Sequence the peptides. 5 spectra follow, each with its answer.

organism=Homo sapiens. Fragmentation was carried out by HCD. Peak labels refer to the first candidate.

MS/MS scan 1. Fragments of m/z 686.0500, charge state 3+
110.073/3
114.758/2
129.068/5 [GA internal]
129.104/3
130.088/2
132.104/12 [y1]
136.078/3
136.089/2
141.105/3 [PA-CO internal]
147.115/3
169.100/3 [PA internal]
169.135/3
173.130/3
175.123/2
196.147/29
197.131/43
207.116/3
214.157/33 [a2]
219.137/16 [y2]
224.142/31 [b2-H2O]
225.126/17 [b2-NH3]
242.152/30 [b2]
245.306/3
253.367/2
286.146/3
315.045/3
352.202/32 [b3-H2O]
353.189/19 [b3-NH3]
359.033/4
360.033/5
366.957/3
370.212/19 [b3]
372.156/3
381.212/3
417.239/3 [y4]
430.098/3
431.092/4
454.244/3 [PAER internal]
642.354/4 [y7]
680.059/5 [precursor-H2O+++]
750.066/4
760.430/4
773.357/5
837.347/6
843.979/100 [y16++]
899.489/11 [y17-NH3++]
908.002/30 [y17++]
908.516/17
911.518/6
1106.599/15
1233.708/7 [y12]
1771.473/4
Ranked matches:
  QLQPAERPPQLRPGAPTSL: 90%
Modified residues: none
Mass error: +2.7 ppm
Observed mass: 2055.128 Da

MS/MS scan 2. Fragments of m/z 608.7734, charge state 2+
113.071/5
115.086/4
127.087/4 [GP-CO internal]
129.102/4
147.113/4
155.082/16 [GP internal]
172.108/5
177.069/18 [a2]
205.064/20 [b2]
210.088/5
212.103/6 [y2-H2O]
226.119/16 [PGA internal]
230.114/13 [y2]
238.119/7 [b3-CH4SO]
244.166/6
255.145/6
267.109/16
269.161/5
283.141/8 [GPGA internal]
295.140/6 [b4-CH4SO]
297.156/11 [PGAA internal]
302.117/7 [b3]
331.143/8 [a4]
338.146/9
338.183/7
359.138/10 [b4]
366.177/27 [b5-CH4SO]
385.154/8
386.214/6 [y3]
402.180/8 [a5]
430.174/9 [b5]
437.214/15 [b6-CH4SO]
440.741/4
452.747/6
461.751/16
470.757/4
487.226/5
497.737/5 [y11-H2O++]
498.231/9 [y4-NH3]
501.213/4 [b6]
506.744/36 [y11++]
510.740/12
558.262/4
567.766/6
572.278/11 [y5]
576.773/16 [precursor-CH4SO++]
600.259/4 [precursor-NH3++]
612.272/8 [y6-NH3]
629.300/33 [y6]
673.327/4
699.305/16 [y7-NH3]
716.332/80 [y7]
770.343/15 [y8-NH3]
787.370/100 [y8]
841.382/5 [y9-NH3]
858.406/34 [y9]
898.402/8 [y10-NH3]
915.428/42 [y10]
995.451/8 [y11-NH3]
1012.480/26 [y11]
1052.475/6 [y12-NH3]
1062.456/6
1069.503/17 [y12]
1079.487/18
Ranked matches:
  M[Oxidation]GPGAASGGERPN: 99%
Modified residues: oxidation on M1
Mass error: +1.7 ppm
Observed mass: 1215.532 Da

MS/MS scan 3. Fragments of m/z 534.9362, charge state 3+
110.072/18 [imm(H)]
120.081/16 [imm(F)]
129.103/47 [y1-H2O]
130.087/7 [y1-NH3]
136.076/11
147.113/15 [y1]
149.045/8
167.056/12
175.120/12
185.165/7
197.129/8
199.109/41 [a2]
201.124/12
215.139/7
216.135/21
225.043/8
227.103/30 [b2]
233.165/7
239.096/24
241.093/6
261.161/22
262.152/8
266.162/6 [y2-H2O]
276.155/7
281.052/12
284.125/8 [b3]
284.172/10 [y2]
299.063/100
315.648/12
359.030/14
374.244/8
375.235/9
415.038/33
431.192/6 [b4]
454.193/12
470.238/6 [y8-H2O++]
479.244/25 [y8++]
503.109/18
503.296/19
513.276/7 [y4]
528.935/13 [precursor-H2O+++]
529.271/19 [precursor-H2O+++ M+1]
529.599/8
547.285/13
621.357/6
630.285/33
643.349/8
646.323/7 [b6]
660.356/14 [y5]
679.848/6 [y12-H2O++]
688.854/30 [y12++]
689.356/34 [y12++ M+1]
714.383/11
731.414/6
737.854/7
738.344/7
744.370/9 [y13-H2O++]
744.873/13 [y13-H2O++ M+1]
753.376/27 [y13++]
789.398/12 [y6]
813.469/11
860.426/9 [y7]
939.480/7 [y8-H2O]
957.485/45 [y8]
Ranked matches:
  PEGFSKPAEFTQHK: 99%
Modified residues: none
Mass error: +1.8 ppm
Observed mass: 1601.787 Da

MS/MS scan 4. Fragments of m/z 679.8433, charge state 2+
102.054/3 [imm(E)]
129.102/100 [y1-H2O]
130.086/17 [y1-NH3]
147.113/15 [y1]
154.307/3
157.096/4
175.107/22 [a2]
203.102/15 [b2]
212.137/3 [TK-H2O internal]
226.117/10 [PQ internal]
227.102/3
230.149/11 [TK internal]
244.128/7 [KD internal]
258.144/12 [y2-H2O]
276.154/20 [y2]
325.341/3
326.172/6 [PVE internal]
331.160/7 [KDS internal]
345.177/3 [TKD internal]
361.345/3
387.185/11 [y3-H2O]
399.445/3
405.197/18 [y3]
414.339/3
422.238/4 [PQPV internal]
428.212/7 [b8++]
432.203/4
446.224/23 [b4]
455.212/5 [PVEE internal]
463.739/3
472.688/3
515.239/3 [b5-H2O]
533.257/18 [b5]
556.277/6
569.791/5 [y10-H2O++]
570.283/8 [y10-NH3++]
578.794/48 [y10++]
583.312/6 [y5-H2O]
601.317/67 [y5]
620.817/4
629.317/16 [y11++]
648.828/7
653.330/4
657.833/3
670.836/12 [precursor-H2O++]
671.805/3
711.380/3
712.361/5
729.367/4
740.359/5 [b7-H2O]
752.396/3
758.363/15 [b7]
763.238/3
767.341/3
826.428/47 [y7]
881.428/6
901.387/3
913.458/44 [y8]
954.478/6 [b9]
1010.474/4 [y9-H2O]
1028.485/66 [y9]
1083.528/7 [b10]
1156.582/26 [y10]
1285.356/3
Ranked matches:
  TTKDSPQPVEEK: 99%
Modified residues: none
Mass error: -0.4 ppm
Observed mass: 1357.672 Da

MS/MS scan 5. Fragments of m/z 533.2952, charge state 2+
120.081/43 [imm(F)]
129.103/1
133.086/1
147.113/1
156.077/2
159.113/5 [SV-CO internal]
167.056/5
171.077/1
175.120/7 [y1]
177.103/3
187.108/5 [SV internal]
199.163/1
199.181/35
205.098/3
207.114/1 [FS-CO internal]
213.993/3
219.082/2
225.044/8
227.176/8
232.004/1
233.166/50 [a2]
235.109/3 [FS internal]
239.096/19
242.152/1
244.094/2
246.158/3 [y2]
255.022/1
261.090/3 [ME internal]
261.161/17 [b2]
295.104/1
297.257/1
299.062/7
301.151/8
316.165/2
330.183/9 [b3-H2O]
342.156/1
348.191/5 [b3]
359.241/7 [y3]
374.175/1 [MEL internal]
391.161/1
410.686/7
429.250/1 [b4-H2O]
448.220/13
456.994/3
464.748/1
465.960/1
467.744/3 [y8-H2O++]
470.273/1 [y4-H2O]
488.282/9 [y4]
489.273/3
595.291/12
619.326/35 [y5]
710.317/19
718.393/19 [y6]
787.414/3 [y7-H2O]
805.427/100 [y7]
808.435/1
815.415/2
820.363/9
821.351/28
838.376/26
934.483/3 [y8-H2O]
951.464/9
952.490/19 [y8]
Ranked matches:
  LFSVMELAR: 99%
Modified residues: none
Mass error: +6.6 ppm
Observed mass: 1064.576 Da